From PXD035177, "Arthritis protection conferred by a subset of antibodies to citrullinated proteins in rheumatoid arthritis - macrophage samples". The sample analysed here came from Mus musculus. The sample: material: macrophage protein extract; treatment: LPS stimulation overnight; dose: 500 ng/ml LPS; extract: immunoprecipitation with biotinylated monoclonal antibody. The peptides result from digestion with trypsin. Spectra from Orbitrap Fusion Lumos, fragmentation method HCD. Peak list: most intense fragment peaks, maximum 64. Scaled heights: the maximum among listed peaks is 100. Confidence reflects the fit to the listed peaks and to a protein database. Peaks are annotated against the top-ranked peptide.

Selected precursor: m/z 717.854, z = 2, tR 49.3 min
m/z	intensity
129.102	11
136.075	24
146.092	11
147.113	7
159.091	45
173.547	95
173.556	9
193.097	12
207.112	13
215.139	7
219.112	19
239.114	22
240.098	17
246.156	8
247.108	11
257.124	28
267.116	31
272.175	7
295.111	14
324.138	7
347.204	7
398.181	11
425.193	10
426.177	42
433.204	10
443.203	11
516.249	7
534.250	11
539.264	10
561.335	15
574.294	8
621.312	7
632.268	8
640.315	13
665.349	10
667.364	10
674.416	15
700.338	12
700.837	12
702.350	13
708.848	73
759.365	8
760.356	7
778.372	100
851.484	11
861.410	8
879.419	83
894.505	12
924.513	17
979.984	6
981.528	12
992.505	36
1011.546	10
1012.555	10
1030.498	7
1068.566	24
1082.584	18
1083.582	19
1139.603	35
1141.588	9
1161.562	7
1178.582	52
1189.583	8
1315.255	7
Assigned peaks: 147.113 y(1)+ +K, 433.204 y(4)+ +NGD, 534.250 y(5)+ +T, 778.372 y(7)+ +PF, 879.419 y(8)+ +T, 992.505 y(9)+ +I, 1178.582 y(10)+ +W, 257.124 b(2)+ +QQ, 443.203 b(3)+ +W, 129.102 y(1)-H2O+, 760.356 y(7)-H2O+, 861.410 y(8)-H2O+, 1161.562 y(10)-NH3+, 239.114 b(2)-H2O+, 240.098 b(2)-NH3+, 425.193 b(3)-H2O+, 426.177 b(3)-NH3+, 539.264 b(4)-NH3+, 640.315 b(5)-NH3+, 708.848 prec-H2O++, 215.139 int IT, 632.268 int PFTNGD, 159.091 imm. W
Sequence: QQWITPFTNGDK, firm
Mods: none
Molecular formula: C65H95N17O20
Matched intensity: 51%
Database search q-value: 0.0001
From protein: Short-chain specific acyl-CoA dehydrogenase, mitochondrial (Acads, Q07417)
Species: Mus musculus
Precursor neutral mass: 1433.693 Da
Residues the ladder does not order: P6-F7, N9-D11